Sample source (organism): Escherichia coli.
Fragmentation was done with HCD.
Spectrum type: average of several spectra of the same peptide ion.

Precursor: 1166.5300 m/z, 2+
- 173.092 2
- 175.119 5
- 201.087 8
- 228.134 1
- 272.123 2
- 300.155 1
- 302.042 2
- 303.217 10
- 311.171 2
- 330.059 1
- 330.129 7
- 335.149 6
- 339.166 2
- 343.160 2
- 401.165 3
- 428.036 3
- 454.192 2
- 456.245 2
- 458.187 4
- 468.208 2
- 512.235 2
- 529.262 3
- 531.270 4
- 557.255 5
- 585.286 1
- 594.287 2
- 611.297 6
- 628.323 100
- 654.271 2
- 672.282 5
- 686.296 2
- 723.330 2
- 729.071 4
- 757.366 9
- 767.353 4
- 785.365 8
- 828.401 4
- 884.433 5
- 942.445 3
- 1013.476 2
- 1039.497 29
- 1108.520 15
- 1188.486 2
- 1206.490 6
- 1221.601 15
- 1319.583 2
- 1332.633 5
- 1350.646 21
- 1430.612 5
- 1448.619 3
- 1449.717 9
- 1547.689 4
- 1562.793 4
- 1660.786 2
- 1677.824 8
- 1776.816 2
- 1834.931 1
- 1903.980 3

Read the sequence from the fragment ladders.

Precursor m/z = 1166.5300, charge = 2+, neutral mass = 2331.045 Da.

y ions: C-terminus first, starting mass water plus a proton (19.018):
y1 175.119: +156.101 = R
y? 335.149: +160.030 = a gap that may be C + G (this step gives no order)
y? 531.270: +196.121 = a gap that may be P + V (this step gives no order)
y? 628.323: +97.053 = P
y? 757.366: +129.043 = E
y? 828.401: +71.035 = A
y? 942.445: +114.044 = N
y? 1039.497: +97.052 = P
y? 1206.490: +166.993 = S(+79.97)
y? 1319.583: +113.093 = L/I
y? 1448.619: +129.036 = E
y? 1547.689: +99.070 = V
y? 1660.786: +113.097 = L/I
End of the y ladder to MH+: 671.27 = a gap, not read here

b fragments, read from the N-terminus, starting with one proton (1.007):
b2 201.087: +200.080 = a gap that may be A + E, or C + P (this step gives no order)
b3 330.129: +129.042 = E
b4 401.165: +71.036 = A
b5 458.187: +57.022 = G
b6 557.255: +99.068 = V
b7 672.282: +115.027 = D
b8 785.365: +113.083 = L/I
b9 884.433: +99.068 = V
b10 1013.476: +129.043 = E

Result: [gap 200.080]EAGVDLVELS[Phospho]PNAEP[gap 196.121][gap 160.030]R, incomplete where a mass is shown. Leu and Ile weigh the same, so both are written L.

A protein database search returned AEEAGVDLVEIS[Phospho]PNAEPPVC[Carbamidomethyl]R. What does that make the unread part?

The gap of 200.080 is AE, calculated 200.080.
The gap of 196.121 is PV, calculated 196.121.
The gap of 160.030 is C[Carbamidomethyl], calculated 160.031.
The whole peptide comes to 2331.045 Da, against 2331.045 measured.

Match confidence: firm, 99%
Peak identities:
a2	173.092
y1	175.119
b2	201.087
internal-AGV	228.134
internal-GVD	272.123
b3	330.129
y2	335.149
internal-AGVD	343.160
b4	401.165
b5	458.187
a6	529.262
y4	531.270
b6	557.255
y5-NH3	611.297
y5	628.323
b7-H2O	654.271
b7	672.282
y6	757.366
b8-H2O	767.353
b8	785.365
y7	828.401
b9	884.433
y8	942.445
b10	1013.476
y9	1039.497
y10-H2O	1188.486
y10	1206.490
y11-H3PO4	1221.601
y11	1319.583
y12-H3PO4	1350.646
y12-H2O	1430.612
y12	1448.619
y13-H3PO4	1449.717
y13	1547.689
y14-H3PO4	1562.793
y14	1660.786
y15-H3PO4	1677.824